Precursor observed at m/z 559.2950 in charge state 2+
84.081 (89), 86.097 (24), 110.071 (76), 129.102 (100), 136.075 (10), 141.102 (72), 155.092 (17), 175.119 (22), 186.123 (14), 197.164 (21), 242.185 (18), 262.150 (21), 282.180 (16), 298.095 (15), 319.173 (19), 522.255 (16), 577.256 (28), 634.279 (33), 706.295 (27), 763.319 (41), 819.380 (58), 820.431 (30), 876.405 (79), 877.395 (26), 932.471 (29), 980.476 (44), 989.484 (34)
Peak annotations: 84.081 is immonium K-17, 86.097 is immonium L/I, 175.119 is y1, 242.185 is b2, 634.279 is y5, 763.319 is y6, 876.405 is y7, 989.484 is y8
Match: KIIESDQER
Estimated probability: 99%
Modified residues: none; Molecular formula: C46H80N14O18; Theoretical neutral mass: 1116.5775 Da; Explained intensity: 35%; Protein: DnaJ homolog subfamily B member 7 (DNAJB7, Q7Z6W7); Position in protein: 203-211; Organism: Homo sapiens

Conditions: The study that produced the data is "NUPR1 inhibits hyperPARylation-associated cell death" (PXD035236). organism=Homo sapiens. Sample details: strain: MiaPaCa-2; material: cell lysate immunoprecipitate; genotype: Flag-NUPR1 overexpression; treatment: glucose starvation; time: 24 h; extract: anti-Flag immunoprecipitation. Peptides were generated by digestion with trypsin. Which instrument and fragmentation? Q Exactive Plus and HCD.